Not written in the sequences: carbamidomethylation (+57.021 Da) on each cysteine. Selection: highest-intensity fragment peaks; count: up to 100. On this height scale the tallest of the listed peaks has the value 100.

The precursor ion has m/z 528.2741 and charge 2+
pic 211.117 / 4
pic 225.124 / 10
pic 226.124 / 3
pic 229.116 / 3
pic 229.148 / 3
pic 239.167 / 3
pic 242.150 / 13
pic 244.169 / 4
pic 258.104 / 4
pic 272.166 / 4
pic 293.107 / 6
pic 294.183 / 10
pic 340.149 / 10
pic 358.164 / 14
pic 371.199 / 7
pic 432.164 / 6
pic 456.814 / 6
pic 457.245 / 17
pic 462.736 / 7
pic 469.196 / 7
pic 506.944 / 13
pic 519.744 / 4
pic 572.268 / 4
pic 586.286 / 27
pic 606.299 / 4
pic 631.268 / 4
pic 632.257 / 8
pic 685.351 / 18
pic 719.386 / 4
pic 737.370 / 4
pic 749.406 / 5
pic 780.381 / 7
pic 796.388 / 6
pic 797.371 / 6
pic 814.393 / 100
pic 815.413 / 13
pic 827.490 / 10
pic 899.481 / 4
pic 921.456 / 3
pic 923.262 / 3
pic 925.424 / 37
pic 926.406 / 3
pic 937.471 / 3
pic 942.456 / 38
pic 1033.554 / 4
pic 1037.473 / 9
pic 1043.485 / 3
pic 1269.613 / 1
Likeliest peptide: IQEVEYFK (high, 99%)
Elemental formula: C50H74N10O15
Monoisotopic mass: 1054.5335 Da
Bond coverage: 6 of 7
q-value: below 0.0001
Observed mass: 1054.534 Da
Order not shown by the fragments: F7-K8
Fragment matches:
b2-NH3 225.124
b2-NH3 isotope 226.124
int(EV) 229.116
b2 242.150
y2 294.183
b3 371.199
y3 457.245
y7-H2O++ 462.736
y4 586.286
y5 685.351
y6-H2O 796.388
y6-NH3 797.371
y6 814.393
y7-NH3 925.424
y7 942.456

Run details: The material is from Oncorhynchus mykiss. Sample details: material: posterior intestinal mucosa; treatment: Yersinia ruckeri biotype 2 (A7959-11) bath exposure; time: 3 days post exposure; extract: FASP tryptic digest. The proteins underwent trypsin digestion. Instrument = TripleTOF 5600.